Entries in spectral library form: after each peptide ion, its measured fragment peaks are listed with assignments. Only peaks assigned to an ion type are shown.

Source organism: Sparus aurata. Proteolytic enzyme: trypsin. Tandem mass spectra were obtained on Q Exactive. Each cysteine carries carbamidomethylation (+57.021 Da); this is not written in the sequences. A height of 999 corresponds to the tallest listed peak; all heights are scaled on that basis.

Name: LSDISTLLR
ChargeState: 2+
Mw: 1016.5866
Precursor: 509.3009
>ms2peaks
74.060(30) [imm(T)]
86.097(999) [imm(L/I)]
88.039(39) [imm(D)]
173.128(146) [a2]
175.118(88) [y1]
183.112(55) [b2-H2O]
201.122(581) [b2]
229.117(66) [DI internal]
298.138(82) [b3-H2O]
316.149(117) [b3]
502.332(47) [y4]
589.363(231) [y5]
702.447(102) [y6]
817.473(151) [y7]
904.504(134) [y8]
Certainty: 0.99